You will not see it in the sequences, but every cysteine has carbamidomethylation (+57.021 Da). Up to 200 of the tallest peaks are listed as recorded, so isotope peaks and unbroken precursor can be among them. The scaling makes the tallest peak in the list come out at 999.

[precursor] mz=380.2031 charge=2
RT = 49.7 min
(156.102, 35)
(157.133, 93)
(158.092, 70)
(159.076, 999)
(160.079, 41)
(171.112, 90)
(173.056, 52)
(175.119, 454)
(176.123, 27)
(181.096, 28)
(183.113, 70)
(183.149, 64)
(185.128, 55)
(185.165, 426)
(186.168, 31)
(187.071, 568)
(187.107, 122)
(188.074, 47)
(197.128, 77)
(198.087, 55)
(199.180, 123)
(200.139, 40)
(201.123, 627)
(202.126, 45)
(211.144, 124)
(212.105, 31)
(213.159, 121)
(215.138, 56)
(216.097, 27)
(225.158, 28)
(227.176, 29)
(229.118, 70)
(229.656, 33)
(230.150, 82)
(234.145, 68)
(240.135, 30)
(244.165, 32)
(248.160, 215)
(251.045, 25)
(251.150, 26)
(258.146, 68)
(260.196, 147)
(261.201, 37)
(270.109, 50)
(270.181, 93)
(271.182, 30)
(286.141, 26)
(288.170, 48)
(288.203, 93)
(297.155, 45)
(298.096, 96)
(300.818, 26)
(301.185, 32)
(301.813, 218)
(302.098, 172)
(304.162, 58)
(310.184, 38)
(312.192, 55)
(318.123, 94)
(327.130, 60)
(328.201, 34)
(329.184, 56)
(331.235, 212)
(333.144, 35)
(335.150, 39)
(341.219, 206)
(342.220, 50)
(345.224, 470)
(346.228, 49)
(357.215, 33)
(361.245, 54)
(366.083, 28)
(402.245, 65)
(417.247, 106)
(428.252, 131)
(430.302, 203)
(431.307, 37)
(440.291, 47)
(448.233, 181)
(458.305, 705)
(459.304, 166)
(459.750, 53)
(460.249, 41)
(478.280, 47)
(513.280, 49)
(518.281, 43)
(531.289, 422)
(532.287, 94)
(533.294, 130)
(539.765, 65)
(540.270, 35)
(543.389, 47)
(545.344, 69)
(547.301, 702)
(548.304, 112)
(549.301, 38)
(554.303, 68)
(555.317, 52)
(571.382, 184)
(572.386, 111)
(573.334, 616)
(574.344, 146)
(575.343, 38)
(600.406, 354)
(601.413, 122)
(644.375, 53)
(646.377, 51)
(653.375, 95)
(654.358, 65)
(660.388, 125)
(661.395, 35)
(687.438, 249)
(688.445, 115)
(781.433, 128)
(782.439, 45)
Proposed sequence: DADIGLR 0.99
Theoretical neutral mass: 758.3923 Da | Error: -0.8 ppm | Matched intensity: 32% | From protein: Septum site-determining protein MinD (minD2, O67033) | Protein's organism: Aquifex aeolicus | Measured neutral mass: 758.392 Da | Cleavage: one end was not made by the enzyme | Residues whose order the peaks leave open: none
Fragment matches: [(158.092, "y1-NH3"), (159.076, "a2"), (160.079, "a2 isotope"), (175.119, "y1"), (176.123, "y1 isotope"), (187.071, "b2"), (188.074, "b2 isotope"), (229.656, "y4 2+"), (286.141, "internal-DIG"), (288.203, "y2"), (302.098, "b3"), (328.201, "y3-NH3"), (345.224, "y3"), (346.228, "y3 isotope"), (458.305, "y4"), (459.304, "y4 isotope"), (573.334, "y5"), (644.375, "y6")]

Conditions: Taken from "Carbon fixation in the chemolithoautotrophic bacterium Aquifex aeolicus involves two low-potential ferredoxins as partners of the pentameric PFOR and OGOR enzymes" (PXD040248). Source organism: Aquifex aeolicus. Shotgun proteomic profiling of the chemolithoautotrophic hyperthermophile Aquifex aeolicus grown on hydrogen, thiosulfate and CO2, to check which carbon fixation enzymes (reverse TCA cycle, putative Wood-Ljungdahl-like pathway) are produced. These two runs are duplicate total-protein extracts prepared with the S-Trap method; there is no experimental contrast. Sample conditions: strain: VF5; material: cells; medium: SME mineral medium with thiosulfate under H2/CO2; time: late exponential phase; extract: total protein extract (5% SDS), S-Trap digestion. The proteins underwent trypsin digestion. Instrument used: Q Exactive. Fragmentation used: HCD.